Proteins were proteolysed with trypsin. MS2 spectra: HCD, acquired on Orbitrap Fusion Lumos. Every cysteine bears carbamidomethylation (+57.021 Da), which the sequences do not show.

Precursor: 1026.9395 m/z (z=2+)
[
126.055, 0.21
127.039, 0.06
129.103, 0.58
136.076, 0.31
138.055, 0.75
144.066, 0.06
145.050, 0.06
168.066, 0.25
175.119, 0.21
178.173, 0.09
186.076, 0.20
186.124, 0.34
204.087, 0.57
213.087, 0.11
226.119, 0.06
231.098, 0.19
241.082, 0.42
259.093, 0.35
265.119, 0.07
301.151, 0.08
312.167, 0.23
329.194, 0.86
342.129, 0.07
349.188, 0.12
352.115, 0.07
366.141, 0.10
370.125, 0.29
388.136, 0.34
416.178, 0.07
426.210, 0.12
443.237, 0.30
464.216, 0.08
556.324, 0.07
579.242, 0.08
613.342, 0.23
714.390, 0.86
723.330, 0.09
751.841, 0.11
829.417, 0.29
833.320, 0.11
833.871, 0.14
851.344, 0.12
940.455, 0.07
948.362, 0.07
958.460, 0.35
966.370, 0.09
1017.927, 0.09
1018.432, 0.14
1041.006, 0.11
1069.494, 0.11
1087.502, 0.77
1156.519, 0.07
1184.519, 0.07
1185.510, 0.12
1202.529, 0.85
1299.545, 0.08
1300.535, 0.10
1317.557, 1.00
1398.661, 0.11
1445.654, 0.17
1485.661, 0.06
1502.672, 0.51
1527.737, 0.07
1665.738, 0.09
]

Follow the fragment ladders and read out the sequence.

Precursor m/z = 1026.9395, charge = 2+, neutral mass = 2051.864 Da.

y series, C-terminal end first, starting from the mass of water plus a proton (19.018):
y1 175.119: +156.101 = R
y3 329.194: +154.075 = a gap (could be G + P, in either order)
y4 443.237: +114.043 = N
y5 556.324: +113.087 = L/I
y6 613.342: +57.018 = G
y7 714.390: +101.048 = T
y8 829.417: +115.027 = D
y9 958.460: +129.043 = E
y10 1087.502: +129.042 = E
y11 1202.529: +115.027 = a mass that would fit D
y12 1317.557: +115.028 = D
y13 1445.654: +128.097 = K
y14 1502.672: +57.018 = G
y15 1665.738: +163.066 = Y
What remains between the final y ion and the whole peptide (MH+)? 387.13 = an open gap

b series read N-terminus first; origin at a proton (1.007):
b2 259.093: +258.086 = a mass that would fit E + E
b3 388.136: +129.043 = E
b ion 851.344: +463.208 = an open gap
b ion 966.370: +115.026 = a mass that would fit D

Putting the steps together: [258.086]EYGKD[115.026]EEDTGLN[154.075]R. This is not a full sequence. L = Leu or Ile.

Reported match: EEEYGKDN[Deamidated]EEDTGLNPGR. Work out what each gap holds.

Gap 258.086 -> EE (258.085)
Gap 115.026 -> N[Deamidated] (115.027)
Gap 154.075 -> PG (154.074)
Its calculated mass is 2051.856 Da, and the precursor gives 2051.864.

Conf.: 0.99
Assigned peaks: y1 at 175.119; y3 at 329.194; y4 at 443.237; y5 at 556.324; y6 at 613.342; y7 at 714.390; y8 at 829.417; y9 at 958.460; y10 at 1087.502; y11 at 1202.529; y12 at 1317.557; y13 at 1445.654; y13^2 at 723.330; y14 at 1502.672; y14^2 at 751.841; y15 at 1665.738; b2 at 259.093; b3 at 388.136; b7 at 851.344; b8 at 966.370; y3-17 at 312.167; y4-17 at 426.210; y9-18 at 940.455; y10-18 at 1069.494; y11-18 at 1184.519; y11-17 at 1185.510; y12-18 at 1299.545; y12-17 at 1300.535; b2-18 at 241.082; b3-18 at 370.125; b8-18 at 948.362; a2 at 231.098; precursor-18^2 at 1017.927; precursor-17^2 at 1018.432; internal-GK at 186.124; internal-GKD at 301.151; internal-YGK at 349.188; internal-GKDN[Deamidated] at 416.178; internal-YGKD at 464.216; imm. Y at 136.076